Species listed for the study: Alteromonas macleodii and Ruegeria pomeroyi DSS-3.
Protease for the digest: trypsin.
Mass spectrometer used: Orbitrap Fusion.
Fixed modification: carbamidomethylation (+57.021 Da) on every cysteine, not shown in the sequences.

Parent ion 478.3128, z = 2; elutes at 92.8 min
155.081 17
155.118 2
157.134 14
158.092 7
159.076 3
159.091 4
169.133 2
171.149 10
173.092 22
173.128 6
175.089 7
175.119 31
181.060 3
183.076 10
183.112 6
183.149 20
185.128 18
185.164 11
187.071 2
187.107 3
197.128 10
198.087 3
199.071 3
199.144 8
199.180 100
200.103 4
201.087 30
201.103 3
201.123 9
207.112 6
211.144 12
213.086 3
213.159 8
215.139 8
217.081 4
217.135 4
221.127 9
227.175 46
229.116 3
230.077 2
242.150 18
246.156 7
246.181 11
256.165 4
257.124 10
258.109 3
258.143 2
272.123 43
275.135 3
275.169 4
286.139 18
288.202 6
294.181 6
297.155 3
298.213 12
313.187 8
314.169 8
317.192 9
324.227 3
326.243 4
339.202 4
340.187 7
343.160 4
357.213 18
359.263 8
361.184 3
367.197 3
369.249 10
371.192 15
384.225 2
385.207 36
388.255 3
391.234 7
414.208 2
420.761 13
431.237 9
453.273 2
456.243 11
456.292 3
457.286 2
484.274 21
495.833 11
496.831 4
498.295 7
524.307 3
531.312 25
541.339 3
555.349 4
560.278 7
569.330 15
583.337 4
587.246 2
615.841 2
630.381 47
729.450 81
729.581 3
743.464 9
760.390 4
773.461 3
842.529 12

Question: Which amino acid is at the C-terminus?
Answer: Lysine (K).

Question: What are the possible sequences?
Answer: IIVVGDLVK, 0.99

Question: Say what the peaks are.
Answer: a2+ = 199.180, b2+ = 227.175, y2+ = 246.181, internal VVG = 256.165, internal GDL = 286.139, b3+ = 326.243, y3+ = 359.263, internal IVVG = 369.249, internal VVGD = 371.192, y5+ = 531.312, y6+ = 630.381, y7+ = 729.450, y8+ = 842.529
Likely also present: AEAILALQAG (2+), giving b2+ = 201.087, b3+ = 272.123, y3+ = 275.135, b4+ = 385.207, b6+ = 569.330